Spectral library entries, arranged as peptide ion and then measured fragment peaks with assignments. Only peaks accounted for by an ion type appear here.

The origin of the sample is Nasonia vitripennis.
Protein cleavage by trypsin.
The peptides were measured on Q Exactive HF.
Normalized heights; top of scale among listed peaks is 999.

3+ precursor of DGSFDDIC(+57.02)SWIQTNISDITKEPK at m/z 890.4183
201.123 219 <int IS>;
207.113 370 <int SF-CO>;
232.092 222 <a3>;
235.107 204 <int SF>;
242.077 396 <b3-H2O>;
244.165 862 <y2>;
260.087 704 <b3>;
274.120 259 <int IC(+57.02)>;
355.199 216 <y3-H2O>;
378.128 287 <int FDD>;
389.145 301 <b4-H2O>;
416.136 184 <int C(+57.02)SW-H2O>;
434.150 332 <int C(+57.02)SW>;
602.357 321 <y5>;
619.195 216 <b6-H2O>;
715.440 228 <y6>;
836.954 202 <y14++>;
880.465 502 <y15++>;
917.494 686 <y8>;
960.483 999 <y16++>;
1017.019 257 <y17++>;
1017.520 471 <y17++ isotope>;
1030.578 286 <y9>;
1074.538 433 <y18++>;
1132.055 549 <y19++>;
1144.621 445 <y10>;
1205.599 282 <y20++>;
1245.665 729 <y11>;
1356.700 389 <y12-NH3>;
1373.728 649 <y12>;
1486.818 382 <y13>
Assignment confidence: firm, 99%

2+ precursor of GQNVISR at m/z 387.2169
72.081 465 <immonium V>;
84.045 177 <immonium Q-NH3>;
86.097 999 <immonium L/I>;
158.092 69 <a2>;
169.060 459 <b2-NH3>;
173.128 159 <int IS-CO>;
175.119 460 <y1>;
186.087 623 <b2>;
186.124 128 <int NV-CO>;
201.124 126 <int IS>;
214.118 66 <int NV>;
262.150 316 <y2>;
283.104 105 <b3-NH3>;
300.130 112 <b3>;
375.234 612 <y3>;
474.304 234 <y4>;
588.345 643 <y5>
Assignment confidence: firm, 99%

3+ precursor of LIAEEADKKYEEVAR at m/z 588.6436
136.076 79 <immonium Y>;
175.119 138 <y1>;
199.180 768 <a2>;
201.087 89 <int AE>;
227.175 212 <b2>;
511.785 84 <y8++>;
604.816 79 <y10++>;
669.336 133 <y11++>;
733.858 122 <y12++>;
766.372 187 <y6>;
769.376 999 <y13++>;
825.920 109 <y14++>;
894.466 138 <y7>
Assignment confidence: firm, 99%